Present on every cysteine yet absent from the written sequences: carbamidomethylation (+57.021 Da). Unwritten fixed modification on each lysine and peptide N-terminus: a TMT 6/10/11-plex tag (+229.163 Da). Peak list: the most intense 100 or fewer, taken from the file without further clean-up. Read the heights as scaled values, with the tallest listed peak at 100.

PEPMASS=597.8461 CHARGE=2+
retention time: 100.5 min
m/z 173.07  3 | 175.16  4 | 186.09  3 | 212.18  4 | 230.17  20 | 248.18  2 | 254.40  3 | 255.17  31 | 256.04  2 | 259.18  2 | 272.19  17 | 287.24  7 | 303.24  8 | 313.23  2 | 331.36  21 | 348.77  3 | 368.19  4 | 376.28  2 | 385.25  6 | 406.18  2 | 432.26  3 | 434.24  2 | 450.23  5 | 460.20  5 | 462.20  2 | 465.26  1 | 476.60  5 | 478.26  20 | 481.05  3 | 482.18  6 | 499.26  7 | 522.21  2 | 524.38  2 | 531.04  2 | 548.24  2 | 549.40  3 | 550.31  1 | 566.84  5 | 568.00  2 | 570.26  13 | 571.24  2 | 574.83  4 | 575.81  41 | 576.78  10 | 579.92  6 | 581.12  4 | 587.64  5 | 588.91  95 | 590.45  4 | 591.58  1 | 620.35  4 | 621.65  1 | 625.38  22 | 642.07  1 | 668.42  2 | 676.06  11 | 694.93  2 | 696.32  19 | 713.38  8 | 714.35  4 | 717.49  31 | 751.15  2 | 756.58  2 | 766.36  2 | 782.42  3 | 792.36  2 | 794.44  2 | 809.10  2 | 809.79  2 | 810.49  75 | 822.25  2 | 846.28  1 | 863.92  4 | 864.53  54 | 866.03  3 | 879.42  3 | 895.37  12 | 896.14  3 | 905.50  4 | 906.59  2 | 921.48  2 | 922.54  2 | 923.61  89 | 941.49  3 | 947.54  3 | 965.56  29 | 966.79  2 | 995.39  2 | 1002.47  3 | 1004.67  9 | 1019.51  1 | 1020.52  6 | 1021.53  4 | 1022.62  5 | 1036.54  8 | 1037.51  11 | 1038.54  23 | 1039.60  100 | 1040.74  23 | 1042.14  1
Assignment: TFFANLPR, almost certain, 99%
Modifications: only the fixed ones
Elemental formula: C54[13C]4H88N13[15N]O13
Precursor error: +1.4 ppm
Matched intensity: 52%
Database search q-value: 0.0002
Protein match: 26S proteasome non-ATPase regulatory subunit 11 (PAPYR_1388, A0ABQ8UUI3)
Residues whose order the peaks leave open: none
Annotation:
175.16 → y1
272.19 → y2
385.25 → y3
499.26 → y4
570.26 → y5
717.49 → y6
864.53 → y7
331.36 → b1
478.26 → b2
625.38 → b3
696.32 → b4
810.49 → b5
923.61 → b6
1020.52 → b7
255.17 → y2-17
460.20 → b2-18
905.50 → b6-18
303.24 → a1
588.91 → precursor-18^2
571.24 → y5 M+1
1021.53 → b7 M+1

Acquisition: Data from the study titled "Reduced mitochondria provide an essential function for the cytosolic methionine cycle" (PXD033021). The sample analysed here came from Paratrimastix pyriformis. Recorded for this sample: material: cells; tmt channels: differential centrifugation subcellular fractions (LOPIT). Proteolysis was carried out with trypsin. Acquisition details: instrument Orbitrap Fusion, fragmentation CID. MS2 resolution: low (0.5 m/z tolerance).